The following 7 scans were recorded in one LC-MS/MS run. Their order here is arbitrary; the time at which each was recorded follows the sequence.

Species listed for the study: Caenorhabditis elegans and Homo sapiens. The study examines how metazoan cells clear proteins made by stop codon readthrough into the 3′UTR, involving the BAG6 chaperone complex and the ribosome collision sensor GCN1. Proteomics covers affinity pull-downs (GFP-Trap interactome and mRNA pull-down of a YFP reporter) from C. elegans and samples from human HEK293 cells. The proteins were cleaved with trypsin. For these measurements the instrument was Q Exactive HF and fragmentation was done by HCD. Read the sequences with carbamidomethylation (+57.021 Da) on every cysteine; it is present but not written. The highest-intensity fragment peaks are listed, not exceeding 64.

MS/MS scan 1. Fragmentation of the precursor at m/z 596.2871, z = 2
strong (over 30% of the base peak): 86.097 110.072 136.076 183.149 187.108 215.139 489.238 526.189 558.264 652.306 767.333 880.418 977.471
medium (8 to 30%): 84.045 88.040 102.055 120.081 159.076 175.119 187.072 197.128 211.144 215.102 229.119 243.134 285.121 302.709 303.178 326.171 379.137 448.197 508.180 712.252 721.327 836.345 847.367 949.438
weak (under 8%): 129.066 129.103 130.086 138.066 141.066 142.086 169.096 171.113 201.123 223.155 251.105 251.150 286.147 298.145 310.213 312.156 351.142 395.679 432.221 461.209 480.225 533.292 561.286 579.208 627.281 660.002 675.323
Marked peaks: 136.076 (Imm-Y), 86.097 (Imm-L/I), 215.139 (a2), 558.264 (y5), 175.119 (y1), 721.327 (y6), 102.055 (a1), 949.438 (y8), 84.045 (Imm-E-H2O), 243.134 (b2), 88.040 (Imm-D), 461.209 (y4)
Candidate: EIIDYPGNDR [99%]
Elution time: 67.5 minutes

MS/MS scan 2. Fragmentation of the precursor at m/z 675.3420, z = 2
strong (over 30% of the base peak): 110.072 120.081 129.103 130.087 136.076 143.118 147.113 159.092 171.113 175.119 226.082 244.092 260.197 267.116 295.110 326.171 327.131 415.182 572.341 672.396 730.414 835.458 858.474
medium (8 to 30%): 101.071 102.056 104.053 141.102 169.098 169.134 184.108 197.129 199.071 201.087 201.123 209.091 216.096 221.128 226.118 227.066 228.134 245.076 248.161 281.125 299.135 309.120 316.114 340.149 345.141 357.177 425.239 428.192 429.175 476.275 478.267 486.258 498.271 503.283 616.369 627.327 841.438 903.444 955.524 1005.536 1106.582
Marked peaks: 120.081 (Imm-F), 147.113 (y1), 129.103 (y1-H2O), 244.092 (b2), 226.082 (b2-H2O), 327.131 (b3-H2O), 858.474 (y7), 130.087 (y1-NH3), 730.414 (y6), 260.197 (y2), 841.438 (y7-NH3), 503.283 (y4), 102.056 (a1), 101.071 (Imm-Q), 1005.536 (y8), 357.177 (int(LNE)), 345.141 (b3), 216.096 (a2), 616.369 (y5), 1106.582 (y9), 227.066 (b2-NH3), 486.258 (y4-NH3)
Candidate: ENTFQNLNEIK [99%]
Elution time: 81.7 minutes

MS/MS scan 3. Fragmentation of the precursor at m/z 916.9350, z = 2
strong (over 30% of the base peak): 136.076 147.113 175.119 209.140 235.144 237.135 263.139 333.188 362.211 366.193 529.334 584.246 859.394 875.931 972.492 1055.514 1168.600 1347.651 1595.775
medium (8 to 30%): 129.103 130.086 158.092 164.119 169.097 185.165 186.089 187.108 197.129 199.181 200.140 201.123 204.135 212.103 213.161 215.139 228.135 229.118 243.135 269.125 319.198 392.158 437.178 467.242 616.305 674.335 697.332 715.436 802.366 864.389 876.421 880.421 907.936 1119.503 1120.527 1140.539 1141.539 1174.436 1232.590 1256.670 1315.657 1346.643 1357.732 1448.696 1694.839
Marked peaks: 859.394 (y9), 333.188 (y3), 584.246 (b6-NH3), 175.119 (y1), 1055.514 (y11-CH4SO), 972.492 (y10), 1168.600 (y12-CH4SO), 616.305 (y6), 907.936 (p-H2O²⁺), 1119.503 (y11), 212.103 (int(GGP)), 437.178 (b5-NH3), 1232.590 (y12), 802.366 (y8), 697.332 (b7-NH3), 269.125 (int(GPN)), 1315.657 (y13-CH4SO), 228.135 (int(IGG)), 158.092 (a2), 186.089 (b2)
Candidate: QGGPNFLM[Oxidation]IGGEGPESAR [99%]
Elution time: 111.9 minutes

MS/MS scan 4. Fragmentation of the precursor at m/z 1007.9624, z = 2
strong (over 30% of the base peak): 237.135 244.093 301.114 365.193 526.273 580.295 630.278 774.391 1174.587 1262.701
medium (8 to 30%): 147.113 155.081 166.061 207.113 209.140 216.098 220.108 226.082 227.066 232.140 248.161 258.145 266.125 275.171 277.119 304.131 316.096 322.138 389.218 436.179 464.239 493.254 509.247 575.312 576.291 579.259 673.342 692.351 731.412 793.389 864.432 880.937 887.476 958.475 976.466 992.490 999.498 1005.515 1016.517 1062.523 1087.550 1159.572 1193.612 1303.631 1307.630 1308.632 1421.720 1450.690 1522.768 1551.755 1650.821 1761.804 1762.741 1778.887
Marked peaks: 244.093 (b2), 301.114 (b3), 526.273 (y4), 1174.587 (y10), 774.391 (y6), 216.098 (a2), 1551.755 (y13), 673.342 (y5), 1303.631 (y11), 389.218 (y3), 147.113 (y1), 1450.690 (y12), 1087.550 (y9), 887.476 (y7), 226.082 (b2-H2O), 1016.517 (y8), 258.145 (y2-NH3), 509.247 (y4-NH3), 999.498 (y8-NH3), 322.138 (int(GYT)), 275.171 (y2), 304.131 (int(GYT-H2O)), 277.119 (int(FE)), 227.066 (b2-NH3)
Candidate: NEGYTFESAEITFHNQK [99%]
Likely co-fragmented peptide: VHQQTIDSIQATLDSETK/2 at m/z 1007.51, with 237.135 (b2), 248.161 (y2), 365.193 (b3), 493.254 (b4), 579.259 (y5), 692.351 (y6), 793.389 (y7), 864.432 (y8), 992.490 (y9), 1307.630 (y12)
Elution time: 95.4 minutes

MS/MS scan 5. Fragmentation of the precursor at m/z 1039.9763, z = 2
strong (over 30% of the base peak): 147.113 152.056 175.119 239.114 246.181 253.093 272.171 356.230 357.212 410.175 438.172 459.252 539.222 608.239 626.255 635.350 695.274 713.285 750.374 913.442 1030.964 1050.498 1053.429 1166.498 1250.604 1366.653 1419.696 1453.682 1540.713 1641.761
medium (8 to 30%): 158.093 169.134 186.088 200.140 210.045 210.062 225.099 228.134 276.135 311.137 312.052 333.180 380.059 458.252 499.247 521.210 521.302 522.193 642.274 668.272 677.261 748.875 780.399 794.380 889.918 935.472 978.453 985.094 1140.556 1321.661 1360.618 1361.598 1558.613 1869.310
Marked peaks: 1366.653 (y11), 438.172 (b4), 635.350 (y5), 539.222 (b5), 1540.713 (y13), 695.274 (b7-H2O), 713.285 (b7), 246.181 (y2), 608.239 (b6-H2O), 913.442 (y7), 147.113 (y1), 1453.682 (y12), 1166.498 (b11), 239.114 (int(HT)), 410.175 (a4), 357.212 (y3-NH3), 356.230 (y3-H2O), 1053.429 (b10), 626.255 (b6), 253.093 (int(DH)), 1641.761 (y14), 1030.964 (p-H2O²⁺), 750.374 (y6), 1140.556 (y9), 1558.613 (b14), 521.302 (y4), 522.193 (b5-NH3), 225.099 (int(DH-CO)), 228.134 (int(NI)), 521.210 (b5-H2O), 889.918 (y15²⁺), 158.093 (a2), 186.088 (b2), 276.135 (int(FQ)), 200.140 (int(NI-CO))
Candidate: NADHTSSPENIYDNFQVK [99%]
Elution time: 91.8 minutes

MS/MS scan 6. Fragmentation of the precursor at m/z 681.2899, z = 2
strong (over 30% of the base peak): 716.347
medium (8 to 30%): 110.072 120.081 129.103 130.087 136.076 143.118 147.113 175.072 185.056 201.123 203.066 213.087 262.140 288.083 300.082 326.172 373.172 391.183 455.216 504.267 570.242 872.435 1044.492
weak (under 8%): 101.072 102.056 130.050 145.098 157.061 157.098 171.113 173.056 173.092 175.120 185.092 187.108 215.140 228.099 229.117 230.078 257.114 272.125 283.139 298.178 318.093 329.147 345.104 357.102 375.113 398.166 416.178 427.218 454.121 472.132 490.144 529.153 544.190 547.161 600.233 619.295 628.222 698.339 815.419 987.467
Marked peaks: 716.347 (y6), 175.072 (a2), 185.056 (b2-H2O), 203.066 (b2), 504.267 (y4), 213.087 (int(PD)), 570.242 (int(PDIED)), 262.140 (y2), 455.216 (int(PDIE)), 300.082 (b3-H2O), 147.113 (y1), 872.435 (y8), 373.172 (y3-H2O), 129.103 (y1-H2O), 326.172 (int(PDI)), 391.183 (y3), 201.123 (int(DI-CO)), 288.083 (int(DGD)), 130.087 (y1-NH3), 1044.492 (y10), 375.113 (b4), 173.056 (int(DG)), 345.104 (int(DGDG)), 472.132 (b5-H2O), 698.339 (y6-H2O), 230.078 (int(GDG)), 318.093 (b3), 229.117 (int(DI)), 357.102 (b4-H2O), 529.153 (b6-H2O), 619.295 (y5), 547.161 (b6), 102.056 (Imm-E), 815.419 (y7), 987.467 (y9), 329.147 (int(GDGV)), 185.092 (int(PD-CO)), 628.222 (b7-H2O), 157.098 (int(GV)), 272.125 (int(DGV)), 490.144 (b5)
Candidate: DSDGDGVPDIEDK [99%]
Elution time: 62.4 minutes

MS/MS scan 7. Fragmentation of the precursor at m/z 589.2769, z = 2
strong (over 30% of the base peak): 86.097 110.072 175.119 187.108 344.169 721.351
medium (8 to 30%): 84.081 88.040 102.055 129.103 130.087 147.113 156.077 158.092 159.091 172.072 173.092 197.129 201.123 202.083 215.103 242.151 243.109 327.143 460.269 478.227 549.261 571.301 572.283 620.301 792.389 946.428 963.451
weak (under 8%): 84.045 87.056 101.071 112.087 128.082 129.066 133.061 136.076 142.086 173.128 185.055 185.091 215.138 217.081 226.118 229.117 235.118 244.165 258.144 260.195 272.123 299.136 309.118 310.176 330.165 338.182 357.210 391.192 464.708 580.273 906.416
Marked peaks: 187.108 (a2), 175.119 (y1), 721.351 (y7), 620.301 (y6), 215.103 (b2), 963.451 (y10), 792.389 (y8), 549.261 (y5), 158.092 (y1-NH3), 172.072 (int(GN)), 478.227 (y4), 88.040 (a1), 946.428 (y10-NH3), 173.092 (int(AT)), 243.109 (int(GNA)), 87.056 (Imm-N), 112.087 (Imm-R-NH3), 906.416 (y9), 272.123 (b3), 391.192 (y3), 580.273 (p-H2O²⁺), 217.081 (int(TD))
Candidate: DVGNATAASTDR [99%]
Elution time: 22.0 minutes